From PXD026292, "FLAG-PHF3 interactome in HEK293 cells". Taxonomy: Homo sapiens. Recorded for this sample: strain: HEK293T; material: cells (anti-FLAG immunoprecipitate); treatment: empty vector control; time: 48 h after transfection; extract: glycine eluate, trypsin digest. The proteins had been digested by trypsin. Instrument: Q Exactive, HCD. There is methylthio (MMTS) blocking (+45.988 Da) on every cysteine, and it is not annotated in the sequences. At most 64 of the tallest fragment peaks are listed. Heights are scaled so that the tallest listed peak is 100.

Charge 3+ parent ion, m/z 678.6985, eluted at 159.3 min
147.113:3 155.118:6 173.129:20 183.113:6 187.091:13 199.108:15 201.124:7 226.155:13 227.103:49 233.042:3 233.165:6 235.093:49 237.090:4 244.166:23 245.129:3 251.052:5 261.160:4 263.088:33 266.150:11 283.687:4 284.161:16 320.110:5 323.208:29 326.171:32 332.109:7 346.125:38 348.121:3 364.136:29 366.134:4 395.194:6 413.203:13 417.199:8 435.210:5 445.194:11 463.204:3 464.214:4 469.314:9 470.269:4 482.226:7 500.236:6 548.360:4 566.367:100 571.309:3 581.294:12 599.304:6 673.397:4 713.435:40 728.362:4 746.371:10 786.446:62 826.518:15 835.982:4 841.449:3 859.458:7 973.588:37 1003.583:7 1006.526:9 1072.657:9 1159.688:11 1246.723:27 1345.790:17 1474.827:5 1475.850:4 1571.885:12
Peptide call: ICTVPEVSSVFIFPPKPK (confident)
Modifications: only the fixed ones
Calculated mass: 2033.0730 Da
Precursor error: +0.3 ppm
Explained intensity: 83%
Backbone bonds with an ion: 15 of 17
Precursor neutral mass: 2033.074 Da
Specificity: one end was not made by the enzyme
Marked peaks: 566.367 -> y5, 786.446 -> y14 2+, 235.093 -> a2, 227.103 -> int(PE), 713.435 -> y6, 346.125 -> b3-H2O, 973.588 -> y8, 263.088 -> b2, 326.171 -> int(VPE), 323.208 -> int(PPK), 364.136 -> b3, 1246.723 -> y11, 244.166 -> y2, 173.129 -> int(TV-CO), 1345.790 -> y12, 199.108 -> int(PE-CO), 826.518 -> y7, 226.155 -> y2-H2O, 413.203 -> int(PEVS), 1571.885 -> y14, 1159.688 -> y10, 445.194 -> b4-H2O, 469.314 -> y4, 1072.657 -> y9, 201.124 -> int(TV), 500.236 -> int(PEVSS), 233.165 -> int(FI-CO), 599.304 -> int(PEVSSV), 183.113 -> int(TV-H2O), 435.210 -> a4, 1474.827 -> y13, 251.052 -> int(CT), 283.687 -> y5 2+, 673.397 -> y12 2+, 835.982 -> y15 2+, 261.160 -> int(FI), 233.042 -> int(CT-H2O), 245.129 -> int(FP), 463.204 -> b4, 147.113 -> y1